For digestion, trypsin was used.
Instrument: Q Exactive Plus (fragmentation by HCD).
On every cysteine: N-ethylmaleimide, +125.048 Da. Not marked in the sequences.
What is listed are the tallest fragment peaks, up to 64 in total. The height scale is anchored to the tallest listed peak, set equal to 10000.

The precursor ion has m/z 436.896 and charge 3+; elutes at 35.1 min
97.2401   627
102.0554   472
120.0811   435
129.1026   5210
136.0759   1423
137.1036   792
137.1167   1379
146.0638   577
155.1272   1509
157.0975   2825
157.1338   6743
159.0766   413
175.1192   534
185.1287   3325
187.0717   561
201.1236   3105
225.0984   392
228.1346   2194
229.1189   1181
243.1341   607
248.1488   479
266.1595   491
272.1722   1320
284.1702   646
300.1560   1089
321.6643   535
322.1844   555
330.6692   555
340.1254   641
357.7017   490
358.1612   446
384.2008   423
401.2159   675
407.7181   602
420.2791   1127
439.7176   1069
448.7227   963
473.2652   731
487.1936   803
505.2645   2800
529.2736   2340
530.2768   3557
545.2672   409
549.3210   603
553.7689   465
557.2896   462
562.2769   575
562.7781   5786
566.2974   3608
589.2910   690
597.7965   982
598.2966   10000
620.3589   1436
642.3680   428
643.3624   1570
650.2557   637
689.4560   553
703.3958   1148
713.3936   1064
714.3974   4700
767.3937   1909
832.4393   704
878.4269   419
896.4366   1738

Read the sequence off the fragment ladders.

The 3+ precursor ion, m/z 436.896, has neutral mass 1307.666 Da.

The y series goes from the C-terminus, and its starting value is water plus a proton (19.018):
y1 155.1272: +136.1094 = K(+8.01)
y2 284.1702: +129.0430 = E
y3 420.2791: +136.1089 = K(+8.01)
y4 549.3210: +129.0419 = E
y5 620.3589: +71.0379 = A
y6 767.3937: +147.0348 = M(+15.99)
y7 896.4366: +129.0429 = E
Last y -> MH+ (whole peptide): 412.24 = a stretch of undetermined residues

b ladder (N-terminus first), start = proton (1.007):
b2 185.1287: +184.1214 = maybe A + L/I; order not shown
b3 300.1560: +115.0273 = D

b 300.1560 plus y 896.4366 differs from the neutral mass plus two protons by 113.09 = L/I

Putting the steps together: [gap 184.1214]DLEM(ox)AEK(+8)EK(+8). This is not a full sequence. L stands for leucine or isoleucine, which have the same mass.

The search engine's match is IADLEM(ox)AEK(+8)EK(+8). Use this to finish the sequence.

184.1214 = IA (calculated 184.121)
Peptide mass: 1307.661 Da (calculated).

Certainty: high, 99%
Peak labels: 155.1272 y1; 284.1702 y2; 420.2791 y3; 549.3210 y4; 620.3589 y5; 767.3937 y6; 384.2008 y6(2+); 896.4366 y7; 448.7227 y7(2+); 505.2645 y8(2+); 562.7781 y9(2+); 598.2966 y10(2+); 185.1287 b2; 300.1560 b3; 137.1167 y1-H2O; 266.1595 y2-H2O; 703.3958 y6-CH4SO; 832.4393 y7-CH4SO; 878.4269 y7-H2O; 439.7176 y7-H2O(2+); 473.2652 y8-CH4SO(2+); 553.7689 y9-H2O(2+); 566.2974 y10-CH4SO(2+); 589.2910 y10-H2O(2+); 157.1338 a2; 159.0766 AD-CO internal; 187.0717 AD internal; 201.1236 DL-CO internal; 229.1189 DL internal; 243.1341 LE internal; 358.1612 DLE internal; 102.0554 immonium E